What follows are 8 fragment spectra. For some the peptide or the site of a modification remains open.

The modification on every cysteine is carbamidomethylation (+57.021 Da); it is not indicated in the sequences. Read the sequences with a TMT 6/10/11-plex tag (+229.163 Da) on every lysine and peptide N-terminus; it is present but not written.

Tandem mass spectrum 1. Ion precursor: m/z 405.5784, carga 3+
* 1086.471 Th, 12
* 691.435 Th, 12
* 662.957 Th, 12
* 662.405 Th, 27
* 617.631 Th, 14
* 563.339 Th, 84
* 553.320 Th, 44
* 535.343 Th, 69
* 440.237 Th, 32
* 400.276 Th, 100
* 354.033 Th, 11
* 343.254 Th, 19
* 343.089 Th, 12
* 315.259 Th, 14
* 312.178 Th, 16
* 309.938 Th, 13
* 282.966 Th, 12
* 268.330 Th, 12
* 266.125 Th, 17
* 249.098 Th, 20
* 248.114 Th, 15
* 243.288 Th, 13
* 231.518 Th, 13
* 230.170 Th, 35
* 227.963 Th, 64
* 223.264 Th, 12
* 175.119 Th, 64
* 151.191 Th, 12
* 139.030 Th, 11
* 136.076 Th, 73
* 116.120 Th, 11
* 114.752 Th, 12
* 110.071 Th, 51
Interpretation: LGYVLQHR
P(correct): 99%
Chemical formula: C53[13C]4H92N15[15N]O13
Precursor neutral mass: 1213.713 Da
Annotated peaks:
* 1086.471 Th, 12 (?)
* 691.435 Th, 12 (?)
* 662.957 Th, 12 (?)
* 662.405 Th, 27 (b4)
* 617.631 Th, 14 (?)
* 563.339 Th, 84 (b3)
* 553.320 Th, 44 (y4)
* 535.343 Th, 69 (a3)
* 440.237 Th, 32 (y3)
* 400.276 Th, 100 (b2)
* 354.033 Th, 11 (?)
* 343.254 Th, 19 (b1)
* 343.089 Th, 12 (?)
* 315.259 Th, 14 (a1)
* 312.178 Th, 16 (y2)
* 309.938 Th, 13 (?)
* 282.966 Th, 12 (?)
* 268.330 Th, 12 (?)
* 266.125 Th, 17 (int. QH)
* 249.098 Th, 20 (?)
* 248.114 Th, 15 (?)
* 243.288 Th, 13 (?)
* 231.518 Th, 13 (?)
* 230.170 Th, 35 (intact tag)
* 227.963 Th, 64 (?)
* 223.264 Th, 12 (?)
* 175.119 Th, 64 (y1)
* 151.191 Th, 12 (?)
* 139.030 Th, 11 (?)
* 136.076 Th, 73 (imm Y)
* 116.120 Th, 11 (?)
* 114.752 Th, 12 (?)
* 110.071 Th, 51 (imm H)

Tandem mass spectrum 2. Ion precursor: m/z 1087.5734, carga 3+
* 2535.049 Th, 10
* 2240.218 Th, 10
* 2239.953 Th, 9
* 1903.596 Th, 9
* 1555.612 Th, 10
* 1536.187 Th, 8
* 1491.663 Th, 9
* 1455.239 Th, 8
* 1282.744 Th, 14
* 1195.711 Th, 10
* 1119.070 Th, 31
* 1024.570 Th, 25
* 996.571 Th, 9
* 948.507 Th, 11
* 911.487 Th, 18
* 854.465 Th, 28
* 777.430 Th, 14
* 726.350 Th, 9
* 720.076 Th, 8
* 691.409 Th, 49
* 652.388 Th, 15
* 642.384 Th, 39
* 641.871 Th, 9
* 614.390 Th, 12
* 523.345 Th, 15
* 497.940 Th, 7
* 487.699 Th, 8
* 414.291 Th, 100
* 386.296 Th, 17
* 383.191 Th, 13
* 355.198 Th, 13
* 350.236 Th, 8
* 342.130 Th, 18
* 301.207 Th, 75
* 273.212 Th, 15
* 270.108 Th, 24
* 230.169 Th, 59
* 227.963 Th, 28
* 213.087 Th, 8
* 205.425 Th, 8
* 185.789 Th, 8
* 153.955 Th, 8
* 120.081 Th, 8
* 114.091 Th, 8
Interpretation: ALPMPDGLPEDIDNGDVSAKDEFK
P(correct): 99%
Chemical formula: C135[13C]12H233N30[15N]3O47S
Protein match: Eukaryotic translation elongation factor 2 (eEF2, P13060)
Protein's organism: Drosophila melanogaster
Precursor neutral mass: 3259.698 Da
Annotated peaks:
* 2535.049 Th, 10 (?)
* 2240.218 Th, 10 (?)
* 2239.953 Th, 9 (?)
* 1903.596 Th, 9 (?)
* 1555.612 Th, 10 (?)
* 1536.187 Th, 8 (?)
* 1491.663 Th, 9 (?)
* 1455.239 Th, 8 (?)
* 1282.744 Th, 14 (y7)
* 1195.711 Th, 10 (y6)
* 1119.070 Th, 31 (y16++)
* 1024.570 Th, 25 (b8)
* 996.571 Th, 9 (a8)
* 948.507 Th, 11 (y13++)
* 911.487 Th, 18 (b7)
* 854.465 Th, 28 (b6)
* 777.430 Th, 14 (y10++)
* 726.350 Th, 9 (?)
* 720.076 Th, 8 (?)
* 691.409 Th, 49 (y8++)
* 652.388 Th, 15 (y3)
* 642.384 Th, 39 (b4)
* 641.871 Th, 9 (y7++)
* 614.390 Th, 12 (a4)
* 523.345 Th, 15 (y2)
* 497.940 Th, 7 (?)
* 487.699 Th, 8 (?)
* 414.291 Th, 100 (b2)
* 386.296 Th, 17 (a2)
* 383.191 Th, 13 (int. PDGL)
* 355.198 Th, 13 (?)
* 350.236 Th, 8 (?)
* 342.130 Th, 18 (int. PED)
* 301.207 Th, 75 (b1)
* 273.212 Th, 15 (a1)
* 270.108 Th, 24 (int. PDG)
* 230.169 Th, 59 (intact tag)
* 227.963 Th, 28 (?)
* 213.087 Th, 8 (int. PD)
* 205.425 Th, 8 (?)
* 185.789 Th, 8 (?)
* 153.955 Th, 8 (?)
* 120.081 Th, 8 (imm F)
* 114.091 Th, 8 (?)

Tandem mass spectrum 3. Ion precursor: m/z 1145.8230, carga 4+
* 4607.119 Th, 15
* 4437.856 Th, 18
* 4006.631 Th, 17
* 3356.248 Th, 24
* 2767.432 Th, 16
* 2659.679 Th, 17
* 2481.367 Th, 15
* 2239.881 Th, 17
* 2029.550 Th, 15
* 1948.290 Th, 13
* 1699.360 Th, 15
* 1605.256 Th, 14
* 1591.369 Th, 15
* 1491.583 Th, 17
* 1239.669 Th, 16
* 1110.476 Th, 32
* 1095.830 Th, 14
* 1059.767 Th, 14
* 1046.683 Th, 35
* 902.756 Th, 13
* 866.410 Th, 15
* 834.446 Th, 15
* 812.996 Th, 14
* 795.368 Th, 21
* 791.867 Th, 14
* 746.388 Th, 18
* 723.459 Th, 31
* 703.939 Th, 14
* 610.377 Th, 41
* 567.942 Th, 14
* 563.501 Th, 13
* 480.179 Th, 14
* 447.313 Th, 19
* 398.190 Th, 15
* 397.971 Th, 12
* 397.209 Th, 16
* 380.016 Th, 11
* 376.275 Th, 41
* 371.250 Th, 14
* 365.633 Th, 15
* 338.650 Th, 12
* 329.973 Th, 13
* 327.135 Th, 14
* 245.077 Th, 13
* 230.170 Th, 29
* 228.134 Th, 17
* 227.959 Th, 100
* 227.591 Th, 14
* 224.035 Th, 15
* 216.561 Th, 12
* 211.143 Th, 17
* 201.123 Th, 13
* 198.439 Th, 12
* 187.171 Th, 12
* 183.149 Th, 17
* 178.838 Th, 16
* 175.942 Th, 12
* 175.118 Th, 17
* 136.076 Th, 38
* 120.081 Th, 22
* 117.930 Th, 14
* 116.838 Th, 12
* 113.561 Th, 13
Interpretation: SYDEAADELSQVCQLYEEVYGELADELGQPLLLYAK
P(correct): 60%
Precursor neutral mass: 4579.263 Da
Annotated peaks:
* 4607.119 Th, 15 (?)
* 4437.856 Th, 18 (?)
* 4006.631 Th, 17 (?)
* 3356.248 Th, 24 (?)
* 2767.432 Th, 16 (?)
* 2659.679 Th, 17 (?)
* 2481.367 Th, 15 (?)
* 2239.881 Th, 17 (?)
* 2029.550 Th, 15 (?)
* 1948.290 Th, 13 (?)
* 1699.360 Th, 15 (?)
* 1605.256 Th, 14 (?)
* 1591.369 Th, 15 (?)
* 1491.583 Th, 17 (?)
* 1239.669 Th, 16 (?)
* 1110.476 Th, 32 (b8)
* 1095.830 Th, 14 (?)
* 1059.767 Th, 14 (?)
* 1046.683 Th, 35 (y7)
* 902.756 Th, 13 (?)
* 866.410 Th, 15 (b6)
* 834.446 Th, 15 (?)
* 812.996 Th, 14 (?)
* 795.368 Th, 21 (b5)
* 791.867 Th, 14 (?)
* 746.388 Th, 18 (?)
* 723.459 Th, 31 (y4)
* 703.939 Th, 14 (?)
* 610.377 Th, 41 (y3)
* 567.942 Th, 14 (?)
* 563.501 Th, 13 (?)
* 480.179 Th, 14 (?)
* 447.313 Th, 19 (y2)
* 398.190 Th, 15 (?)
* 397.971 Th, 12 (?)
* 397.209 Th, 16 (?)
* 380.016 Th, 11 (?)
* 376.275 Th, 41 (y1)
* 371.250 Th, 14 (?)
* 365.633 Th, 15 (?)
* 338.650 Th, 12 (?)
* 329.973 Th, 13 (?)
* 327.135 Th, 14 (?)
* 245.077 Th, 13 (?)
* 230.170 Th, 29 (intact tag)
* 228.134 Th, 17 (?)
* 227.959 Th, 100 (?)
* 227.591 Th, 14 (?)
* 224.035 Th, 15 (?)
* 216.561 Th, 12 (?)
* 211.143 Th, 17 (?)
* 201.123 Th, 13 (?)
* 198.439 Th, 12 (?)
* 187.171 Th, 12 (?)
* 183.149 Th, 17 (?)
* 178.838 Th, 16 (?)
* 175.942 Th, 12 (?)
* 175.118 Th, 17 (?)
* 136.076 Th, 38 (imm Y)
* 120.081 Th, 22 (?)
* 117.930 Th, 14 (?)
* 116.838 Th, 12 (?)
* 113.561 Th, 13 (?)

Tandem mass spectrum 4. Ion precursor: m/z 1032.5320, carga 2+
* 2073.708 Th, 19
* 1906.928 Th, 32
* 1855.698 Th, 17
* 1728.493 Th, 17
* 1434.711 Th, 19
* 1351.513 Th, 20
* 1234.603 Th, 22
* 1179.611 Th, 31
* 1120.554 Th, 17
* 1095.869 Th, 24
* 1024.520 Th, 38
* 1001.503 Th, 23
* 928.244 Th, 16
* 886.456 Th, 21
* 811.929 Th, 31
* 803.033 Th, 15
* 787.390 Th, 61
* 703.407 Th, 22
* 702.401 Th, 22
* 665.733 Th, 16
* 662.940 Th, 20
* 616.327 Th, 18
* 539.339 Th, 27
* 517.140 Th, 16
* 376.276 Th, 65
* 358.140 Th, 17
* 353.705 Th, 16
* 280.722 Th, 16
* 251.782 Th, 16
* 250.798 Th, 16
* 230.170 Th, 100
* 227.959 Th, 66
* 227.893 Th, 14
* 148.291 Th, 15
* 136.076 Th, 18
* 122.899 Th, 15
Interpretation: GGGSGAGNVNFSQYYK
P(correct): 90%
Chemical formula: C86[13C]8H140N22[15N]2O28
Protein match: RE62284p (Ced-12, Q8MS15)
Protein's organism: Drosophila melanogaster
Precursor neutral mass: 2063.049 Da
Annotated peaks:
* 2073.708 Th, 19 (?)
* 1906.928 Th, 32 (?)
* 1855.698 Th, 17 (?)
* 1728.493 Th, 17 (?)
* 1434.711 Th, 19 (?)
* 1351.513 Th, 20 (?)
* 1234.603 Th, 22 (b12)
* 1179.611 Th, 31 (?)
* 1120.554 Th, 17 (?)
* 1095.869 Th, 24 (?)
* 1024.520 Th, 38 (?)
* 1001.503 Th, 23 (?)
* 928.244 Th, 16 (?)
* 886.456 Th, 21 (b9)
* 811.929 Th, 31 (?)
* 803.033 Th, 15 (?)
* 787.390 Th, 61 (b8)
* 703.407 Th, 22 (?)
* 702.401 Th, 22 (y3)
* 665.733 Th, 16 (?)
* 662.940 Th, 20 (?)
* 616.327 Th, 18 (b6)
* 539.339 Th, 27 (y2)
* 517.140 Th, 16 (?)
* 376.276 Th, 65 (y1)
* 358.140 Th, 17 (?)
* 353.705 Th, 16 (?)
* 280.722 Th, 16 (?)
* 251.782 Th, 16 (?)
* 250.798 Th, 16 (?)
* 230.170 Th, 100 (intact tag)
* 227.959 Th, 66 (?)
* 227.893 Th, 14 (?)
* 148.291 Th, 15 (?)
* 136.076 Th, 18 (imm Y)
* 122.899 Th, 15 (?)

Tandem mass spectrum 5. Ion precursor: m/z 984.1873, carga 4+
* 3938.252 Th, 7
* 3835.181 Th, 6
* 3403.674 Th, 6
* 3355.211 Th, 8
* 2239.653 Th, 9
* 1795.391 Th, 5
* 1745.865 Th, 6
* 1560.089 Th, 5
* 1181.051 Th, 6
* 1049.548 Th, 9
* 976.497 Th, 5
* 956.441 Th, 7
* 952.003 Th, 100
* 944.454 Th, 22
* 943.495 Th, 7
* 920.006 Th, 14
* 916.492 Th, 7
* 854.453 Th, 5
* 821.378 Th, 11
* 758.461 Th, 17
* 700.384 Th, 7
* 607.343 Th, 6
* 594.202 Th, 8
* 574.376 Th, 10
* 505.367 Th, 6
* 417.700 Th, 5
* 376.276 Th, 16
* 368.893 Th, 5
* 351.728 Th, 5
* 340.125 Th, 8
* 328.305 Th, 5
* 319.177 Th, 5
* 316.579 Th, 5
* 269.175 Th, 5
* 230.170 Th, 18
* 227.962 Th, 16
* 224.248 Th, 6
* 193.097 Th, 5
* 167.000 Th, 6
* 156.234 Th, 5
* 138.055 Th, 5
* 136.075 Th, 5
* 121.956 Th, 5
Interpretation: IQNDEDPEDEGEEDGDGDGSGAELANNSSPSPTK
P(correct): 60%
Precursor neutral mass: 3932.720 Da
Annotated peaks:
* 3938.252 Th, 7 (?)
* 3835.181 Th, 6 (?)
* 3403.674 Th, 6 (?)
* 3355.211 Th, 8 (?)
* 2239.653 Th, 9 (?)
* 1795.391 Th, 5 (?)
* 1745.865 Th, 6 (?)
* 1560.089 Th, 5 (?)
* 1181.051 Th, 6 (?)
* 1049.548 Th, 9 (?)
* 976.497 Th, 5 (?)
* 956.441 Th, 7 (?)
* 952.003 Th, 100 (?)
* 944.454 Th, 22 (b6)
* 943.495 Th, 7 (?)
* 920.006 Th, 14 (?)
* 916.492 Th, 7 (?)
* 854.453 Th, 5 (?)
* 821.378 Th, 11 (?)
* 758.461 Th, 17 (y5)
* 700.384 Th, 7 (b4)
* 607.343 Th, 6 (?)
* 594.202 Th, 8 (?)
* 574.376 Th, 10 (y3)
* 505.367 Th, 6 (?)
* 417.700 Th, 5 (?)
* 376.276 Th, 16 (y1)
* 368.893 Th, 5 (?)
* 351.728 Th, 5 (?)
* 340.125 Th, 8 (?)
* 328.305 Th, 5 (?)
* 319.177 Th, 5 (?)
* 316.579 Th, 5 (?)
* 269.175 Th, 5 (?)
* 230.170 Th, 18 (intact tag)
* 227.962 Th, 16 (?)
* 224.248 Th, 6 (?)
* 193.097 Th, 5 (?)
* 167.000 Th, 6 (?)
* 156.234 Th, 5 (?)
* 138.055 Th, 5 (?)
* 136.075 Th, 5 (?)
* 121.956 Th, 5 (?)

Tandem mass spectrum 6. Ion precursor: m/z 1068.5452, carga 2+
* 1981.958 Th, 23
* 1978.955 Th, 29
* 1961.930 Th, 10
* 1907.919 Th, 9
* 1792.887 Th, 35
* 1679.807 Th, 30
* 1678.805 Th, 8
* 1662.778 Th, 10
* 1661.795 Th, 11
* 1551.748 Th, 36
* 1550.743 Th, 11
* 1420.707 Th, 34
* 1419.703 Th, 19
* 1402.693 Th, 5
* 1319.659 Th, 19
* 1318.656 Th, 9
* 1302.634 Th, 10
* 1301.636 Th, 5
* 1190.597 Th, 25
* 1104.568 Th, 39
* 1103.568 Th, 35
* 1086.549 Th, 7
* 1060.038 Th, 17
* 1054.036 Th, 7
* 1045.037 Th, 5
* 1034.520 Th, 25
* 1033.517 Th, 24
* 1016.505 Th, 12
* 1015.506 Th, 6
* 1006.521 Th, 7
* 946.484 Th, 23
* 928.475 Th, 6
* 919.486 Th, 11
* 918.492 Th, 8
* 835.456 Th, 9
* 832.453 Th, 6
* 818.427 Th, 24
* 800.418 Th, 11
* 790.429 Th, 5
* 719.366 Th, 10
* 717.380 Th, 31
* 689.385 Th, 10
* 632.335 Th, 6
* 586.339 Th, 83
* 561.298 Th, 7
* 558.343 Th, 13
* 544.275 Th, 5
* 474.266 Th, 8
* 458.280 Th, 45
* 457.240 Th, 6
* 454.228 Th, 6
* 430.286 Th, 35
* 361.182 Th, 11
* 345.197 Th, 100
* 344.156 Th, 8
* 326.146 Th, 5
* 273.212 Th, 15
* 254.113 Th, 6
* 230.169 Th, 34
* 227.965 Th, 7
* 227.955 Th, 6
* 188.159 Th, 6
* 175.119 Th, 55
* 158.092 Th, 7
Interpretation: DIQMTQTPSSLSASLGDR
P(correct): 90%
Chemical formula: C85[13C]4H151N24[15N]O33S
Precursor neutral mass: 2135.076 Da
Annotated peaks:
* 1981.958 Th, 23 (?)
* 1978.955 Th, 29 (?)
* 1961.930 Th, 10 (?)
* 1907.919 Th, 9 (?)
* 1792.887 Th, 35 (?)
* 1679.807 Th, 30 (?)
* 1678.805 Th, 8 (y16)
* 1662.778 Th, 10 (?)
* 1661.795 Th, 11 (?)
* 1551.748 Th, 36 (?)
* 1550.743 Th, 11 (y15)
* 1420.707 Th, 34 (?)
* 1419.703 Th, 19 (y14)
* 1402.693 Th, 5 (?)
* 1319.659 Th, 19 (?)
* 1318.656 Th, 9 (b10)
* 1302.634 Th, 10 (?)
* 1301.636 Th, 5 (?)
* 1190.597 Th, 25 (y12)
* 1104.568 Th, 39 (?)
* 1103.568 Th, 35 (?)
* 1086.549 Th, 7 (?)
* 1060.038 Th, 17 (parent-NH3++)
* 1054.036 Th, 7 (?)
* 1045.037 Th, 5 (?)
* 1034.520 Th, 25 (?)
* 1033.517 Th, 24 (?)
* 1016.505 Th, 12 (?)
* 1015.506 Th, 6 (?)
* 1006.521 Th, 7 (?)
* 946.484 Th, 23 (b6)
* 928.475 Th, 6 (b6-H2O)
* 919.486 Th, 11 (?)
* 918.492 Th, 8 (a6)
* 835.456 Th, 9 (?)
* 832.453 Th, 6 (?)
* 818.427 Th, 24 (b5)
* 800.418 Th, 11 (b5-H2O)
* 790.429 Th, 5 (a5)
* 719.366 Th, 10 (?)
* 717.380 Th, 31 (b4)
* 689.385 Th, 10 (a4)
* 632.335 Th, 6 (?)
* 586.339 Th, 83 (b3)
* 561.298 Th, 7 (?)
* 558.343 Th, 13 (a3)
* 544.275 Th, 5 (?)
* 474.266 Th, 8 (?)
* 458.280 Th, 45 (b2)
* 457.240 Th, 6 (?)
* 454.228 Th, 6 (?)
* 430.286 Th, 35 (a2)
* 361.182 Th, 11 (?)
* 345.197 Th, 100 (b1)
* 344.156 Th, 8 (?)
* 326.146 Th, 5 (?)
* 273.212 Th, 15 (?)
* 254.113 Th, 6 (?)
* 230.169 Th, 34 (intact tag)
* 227.965 Th, 7 (?)
* 227.955 Th, 6 (?)
* 188.159 Th, 6 (?)
* 175.119 Th, 55 (y1)
* 158.092 Th, 7 (y1-NH3)

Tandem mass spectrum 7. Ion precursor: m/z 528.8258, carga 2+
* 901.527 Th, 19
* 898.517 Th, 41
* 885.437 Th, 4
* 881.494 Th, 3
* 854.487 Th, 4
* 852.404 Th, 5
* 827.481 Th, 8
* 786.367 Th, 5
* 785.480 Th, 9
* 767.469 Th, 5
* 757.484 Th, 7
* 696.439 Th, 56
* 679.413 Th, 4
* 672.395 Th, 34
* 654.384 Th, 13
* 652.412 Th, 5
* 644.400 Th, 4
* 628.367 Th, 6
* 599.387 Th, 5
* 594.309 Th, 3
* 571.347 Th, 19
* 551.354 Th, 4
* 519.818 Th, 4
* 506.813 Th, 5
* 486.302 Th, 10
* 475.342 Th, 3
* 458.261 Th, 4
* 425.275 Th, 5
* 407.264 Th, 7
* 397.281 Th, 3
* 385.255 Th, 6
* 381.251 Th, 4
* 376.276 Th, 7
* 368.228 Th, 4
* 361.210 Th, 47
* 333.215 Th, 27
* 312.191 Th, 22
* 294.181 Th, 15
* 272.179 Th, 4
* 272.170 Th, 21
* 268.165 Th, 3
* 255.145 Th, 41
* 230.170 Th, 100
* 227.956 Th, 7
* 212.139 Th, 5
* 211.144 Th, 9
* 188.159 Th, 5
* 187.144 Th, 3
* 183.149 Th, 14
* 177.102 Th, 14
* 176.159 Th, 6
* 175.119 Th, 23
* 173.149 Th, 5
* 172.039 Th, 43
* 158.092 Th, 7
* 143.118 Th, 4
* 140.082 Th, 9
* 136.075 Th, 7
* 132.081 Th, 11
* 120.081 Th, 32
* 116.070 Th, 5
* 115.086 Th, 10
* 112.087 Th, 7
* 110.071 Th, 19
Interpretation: MPITIPR
P(correct): 99%
Chemical formula: C45[13C]4H86N11[15N]O11S
Protein match: Phenoloxidase 2 (PPO2, Q9V521)
Protein's organism: Drosophila melanogaster
Precursor neutral mass: 1055.637 Da
Annotated peaks:
* 901.527 Th, 19 (?)
* 898.517 Th, 41 (?)
* 885.437 Th, 4 (?)
* 881.494 Th, 3 (?)
* 854.487 Th, 4 (?)
* 852.404 Th, 5 (?)
* 827.481 Th, 8 (?)
* 786.367 Th, 5 (?)
* 785.480 Th, 9 (b5)
* 767.469 Th, 5 (b5-H2O)
* 757.484 Th, 7 (a5)
* 696.439 Th, 56 (y6)
* 679.413 Th, 4 (y6-NH3)
* 672.395 Th, 34 (b4)
* 654.384 Th, 13 (b4-H2O)
* 652.412 Th, 5 (?)
* 644.400 Th, 4 (a4)
* 628.367 Th, 6 (?)
* 599.387 Th, 5 (y5)
* 594.309 Th, 3 (?)
* 571.347 Th, 19 (b3)
* 551.354 Th, 4 (?)
* 519.818 Th, 4 (parent-H2O++)
* 506.813 Th, 5 (?)
* 486.302 Th, 10 (y4)
* 475.342 Th, 3 (?)
* 458.261 Th, 4 (b2)
* 425.275 Th, 5 (int. PITI)
* 407.264 Th, 7 (?)
* 397.281 Th, 3 (?)
* 385.255 Th, 6 (y3)
* 381.251 Th, 4 (?)
* 376.276 Th, 7 (?)
* 368.228 Th, 4 (y3-NH3)
* 361.210 Th, 47 (b1)
* 333.215 Th, 27 (a1)
* 312.191 Th, 22 (int. PIT)
* 294.181 Th, 15 (int. PIT-H2O)
* 272.179 Th, 4 (?)
* 272.170 Th, 21 (y2)
* 268.165 Th, 3 (?)
* 255.145 Th, 41 (y2-NH3)
* 230.170 Th, 100 (intact tag)
* 227.956 Th, 7 (?)
* 212.139 Th, 5 (?)
* 211.144 Th, 9 (?)
* 188.159 Th, 5 (?)
* 187.144 Th, 3 (?)
* 183.149 Th, 14 (?)
* 177.102 Th, 14 (?)
* 176.159 Th, 6 (?)
* 175.119 Th, 23 (y1)
* 173.149 Th, 5 (?)
* 172.039 Th, 43 (?)
* 158.092 Th, 7 (y1-NH3)
* 143.118 Th, 4 (?)
* 140.082 Th, 9 (?)
* 136.075 Th, 7 (?)
* 132.081 Th, 11 (?)
* 120.081 Th, 32 (?)
* 116.070 Th, 5 (?)
* 115.086 Th, 10 (?)
* 112.087 Th, 7 (imm R-NH3)
* 110.071 Th, 19 (?)

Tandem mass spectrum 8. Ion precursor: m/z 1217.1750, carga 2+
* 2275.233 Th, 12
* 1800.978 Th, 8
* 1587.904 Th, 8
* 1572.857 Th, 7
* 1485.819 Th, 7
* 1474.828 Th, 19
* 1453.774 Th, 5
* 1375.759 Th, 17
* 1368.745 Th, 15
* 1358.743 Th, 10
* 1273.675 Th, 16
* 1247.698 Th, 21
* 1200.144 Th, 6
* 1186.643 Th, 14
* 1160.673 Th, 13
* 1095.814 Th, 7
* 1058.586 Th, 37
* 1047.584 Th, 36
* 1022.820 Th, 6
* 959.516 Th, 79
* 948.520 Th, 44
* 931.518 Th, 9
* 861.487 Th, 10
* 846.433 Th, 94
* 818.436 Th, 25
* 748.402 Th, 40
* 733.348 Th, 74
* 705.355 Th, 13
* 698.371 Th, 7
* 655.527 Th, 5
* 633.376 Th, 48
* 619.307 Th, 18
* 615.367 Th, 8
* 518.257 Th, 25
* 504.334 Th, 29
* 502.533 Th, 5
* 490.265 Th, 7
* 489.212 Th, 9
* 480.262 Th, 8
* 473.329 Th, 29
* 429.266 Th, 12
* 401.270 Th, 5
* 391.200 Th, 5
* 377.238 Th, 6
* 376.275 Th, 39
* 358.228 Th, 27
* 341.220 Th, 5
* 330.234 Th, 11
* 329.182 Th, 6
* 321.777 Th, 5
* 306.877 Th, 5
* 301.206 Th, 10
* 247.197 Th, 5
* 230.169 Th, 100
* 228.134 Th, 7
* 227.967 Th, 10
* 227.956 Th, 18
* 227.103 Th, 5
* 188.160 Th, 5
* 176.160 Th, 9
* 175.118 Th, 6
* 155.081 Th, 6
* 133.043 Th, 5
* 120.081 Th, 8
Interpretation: QCTNLIVQSIVSIDEQK
P(correct): 99%
Chemical formula: C99[13C]8H183N25[15N]2O34S
Protein match: Apolipophorins (apolpp, Q9V496)
Protein's organism: Drosophila melanogaster
Precursor neutral mass: 2432.335 Da
Annotated peaks:
* 2275.233 Th, 12 (?)
* 1800.978 Th, 8 (b14)
* 1587.904 Th, 8 (y12)
* 1572.857 Th, 7 (b12)
* 1485.819 Th, 7 (b11)
* 1474.828 Th, 19 (y11)
* 1453.774 Th, 5 (?)
* 1375.759 Th, 17 (y10)
* 1368.745 Th, 15 (b10-H2O)
* 1358.743 Th, 10 (y10-NH3)
* 1273.675 Th, 16 (b9)
* 1247.698 Th, 21 (y9)
* 1200.144 Th, 6 (?)
* 1186.643 Th, 14 (b8)
* 1160.673 Th, 13 (y8)
* 1095.814 Th, 7 (?)
* 1058.586 Th, 37 (b7)
* 1047.584 Th, 36 (y7)
* 1022.820 Th, 6 (?)
* 959.516 Th, 79 (b6)
* 948.520 Th, 44 (y6)
* 931.518 Th, 9 (a6)
* 861.487 Th, 10 (y5)
* 846.433 Th, 94 (b5)
* 818.436 Th, 25 (a5)
* 748.402 Th, 40 (y4)
* 733.348 Th, 74 (b4)
* 705.355 Th, 13 (a4)
* 698.371 Th, 7 (?)
* 655.527 Th, 5 (?)
* 633.376 Th, 48 (y3)
* 619.307 Th, 18 (b3)
* 615.367 Th, 8 (y3-H2O)
* 518.257 Th, 25 (b2)
* 504.334 Th, 29 (y2)
* 502.533 Th, 5 (?)
* 490.265 Th, 7 (a2)
* 489.212 Th, 9 (int. CTNL)
* 480.262 Th, 8 (?)
* 473.329 Th, 29 (?)
* 429.266 Th, 12 (?)
* 401.270 Th, 5 (?)
* 391.200 Th, 5 (?)
* 377.238 Th, 6 (?)
* 376.275 Th, 39 (y1)
* 358.228 Th, 27 (b1)
* 341.220 Th, 5 (int. NLI)
* 330.234 Th, 11 (a1)
* 329.182 Th, 6 (int. TNL)
* 321.777 Th, 5 (?)
* 306.877 Th, 5 (?)
* 301.206 Th, 10 (?)
* 247.197 Th, 5 (?)
* 230.169 Th, 100 (intact tag)
* 228.134 Th, 7 (int. NL)
* 227.967 Th, 10 (?)
* 227.956 Th, 18 (?)
* 227.103 Th, 5 (?)
* 188.160 Th, 5 (?)
* 176.160 Th, 9 (?)
* 175.118 Th, 6 (?)
* 155.081 Th, 6 (?)
* 133.043 Th, 5 (imm C(cam))
* 120.081 Th, 8 (?)

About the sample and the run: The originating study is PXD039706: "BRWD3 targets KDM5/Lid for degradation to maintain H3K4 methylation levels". Organism: Drosophila melanogaster. Experimental condition: material: embryos; time: 18-24 h after egg laying; extract: anti-HA immunoprecipitation; mixed conditions: BRWD3-HA IP and Oregon-R control IP, 3 replicates each. The digest was prepared with trypsin. The spectra come from Orbitrap Fusion, and fragmentation was by HCD.